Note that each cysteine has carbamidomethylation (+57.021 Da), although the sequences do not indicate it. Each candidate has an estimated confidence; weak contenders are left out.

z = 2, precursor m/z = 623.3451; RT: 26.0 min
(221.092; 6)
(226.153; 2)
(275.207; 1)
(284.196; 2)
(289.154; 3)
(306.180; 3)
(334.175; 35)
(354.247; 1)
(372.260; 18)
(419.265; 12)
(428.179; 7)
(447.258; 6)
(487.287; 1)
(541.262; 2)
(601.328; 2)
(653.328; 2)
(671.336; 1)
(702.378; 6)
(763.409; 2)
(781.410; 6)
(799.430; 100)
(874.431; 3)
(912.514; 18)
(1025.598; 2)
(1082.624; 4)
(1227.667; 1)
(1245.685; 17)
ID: YGLLPTNDPKK, probability 0.99
Modified residues: none
Elemental formula: C57H92N14O17
Calculated mass: 1244.6765 Da
Bond coverage: 9 of 10
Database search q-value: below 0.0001
Taxon: Caulobacter vibrioides
Neutral mass: 1244.676 Da
Annotated peaks: 275.207 y2 +KK; 372.260 y3 +P; 487.287 y4 +D; 601.328 y5 +N; 702.378 y6 +T; 799.430 y7 +P; 912.514 y8 +L; 1025.598 y9 +L; 1082.624 y10 +G; 221.092 b2 +YG; 334.175 b3 +L; 447.258 b4 +L; 874.431 b8; 354.247 y3-H2O; 306.180 a3; 419.265 a4; 1245.685 p; 226.153 int(PK); 284.196 int(GLL); 428.179 int(PTND); 653.328 int(PTNDPK)

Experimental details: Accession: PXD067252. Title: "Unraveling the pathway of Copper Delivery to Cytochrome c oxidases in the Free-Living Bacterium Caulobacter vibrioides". organism=Caulobacter vibrioides NA1000. Sample details: strain: NA1000; material: whole cells. Peptides were produced with trypsin as the protease. Instrument for these spectra: timsTOF Pro.